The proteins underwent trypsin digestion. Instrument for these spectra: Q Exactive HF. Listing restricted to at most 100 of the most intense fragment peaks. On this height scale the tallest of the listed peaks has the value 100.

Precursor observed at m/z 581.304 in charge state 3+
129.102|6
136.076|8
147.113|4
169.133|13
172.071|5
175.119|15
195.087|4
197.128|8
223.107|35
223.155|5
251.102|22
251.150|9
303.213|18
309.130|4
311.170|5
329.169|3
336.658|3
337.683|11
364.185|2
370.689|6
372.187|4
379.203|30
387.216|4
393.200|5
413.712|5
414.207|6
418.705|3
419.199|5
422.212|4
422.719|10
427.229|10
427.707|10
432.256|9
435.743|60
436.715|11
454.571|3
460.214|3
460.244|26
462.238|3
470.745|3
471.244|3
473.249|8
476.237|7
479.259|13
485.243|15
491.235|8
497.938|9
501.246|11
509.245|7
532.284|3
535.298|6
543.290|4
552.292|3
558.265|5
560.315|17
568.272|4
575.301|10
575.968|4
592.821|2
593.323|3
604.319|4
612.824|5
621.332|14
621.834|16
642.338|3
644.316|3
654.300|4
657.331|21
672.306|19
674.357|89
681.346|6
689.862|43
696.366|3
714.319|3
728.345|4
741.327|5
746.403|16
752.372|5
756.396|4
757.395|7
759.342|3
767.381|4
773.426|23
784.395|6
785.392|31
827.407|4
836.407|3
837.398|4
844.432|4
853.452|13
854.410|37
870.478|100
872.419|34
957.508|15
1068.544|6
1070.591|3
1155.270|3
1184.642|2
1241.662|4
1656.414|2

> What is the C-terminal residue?
The residue is arginine (R).

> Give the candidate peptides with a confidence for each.
1) SYLHGNLSPVNQEKR: 99%

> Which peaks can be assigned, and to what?
y1 (175.119), y2 (303.213), y3 (432.256), y4 (560.315), y5 (674.357), y5 2+ (337.683), y6 (773.426), y6 2+ (387.216), y7 (870.478), y7 2+ (435.743), y8 (957.508), y8 2+ (479.259), y9 (1070.591), y10 (1184.642), y10 2+ (592.821), y11 (1241.662), y11 2+ (621.332), y12 2+ (689.862), y12 3+ (460.244), y13 2+ (746.403), y13 3+ (497.938), y14 3+ (552.292), b2 (251.102), b3 (364.185), b4 (501.246), b5 (558.265), b6 (672.306), b6 2+ (336.658), b7 (785.392), b7 2+ (393.200), b8 (872.419), b8 2+ (436.715), b9 2+ (485.243), b10 (1068.544), b14 2+ (784.395), y4-NH3 (543.290), y5-NH3 (657.331), y5-NH3 2+ (329.169), y6-NH3 (756.396), y7-NH3 (853.452), y7-NH3 2+ (427.229), y8-NH3 2+ (470.745), y11-NH3 2+ (612.824), y12-NH3 2+ (681.346), b6-H2O (654.300), b7-H2O (767.381), b8-H2O (854.410), b8-H2O 2+ (427.707), b9-H2O 2+ (476.237), a2 (223.107), a4 (473.249), a6 (644.316), a7 (757.395), a8 (844.432), prec-H2O 3+ (575.301), PV-CO internal (169.133), GN internal (172.071), HG internal (195.087), PV internal (197.128), LH-CO internal (223.155), LH internal (251.150), HGN internal (309.130), PVN internal (311.170), GNLS internal (372.187), LHGN internal (422.212), PVNQE internal (568.272), PVNQEK internal (696.366), Y immonium (136.076), y8-NH3 2+ isotope (471.244), y10 2+ isotope (593.323), y11 2+ isotope (621.834)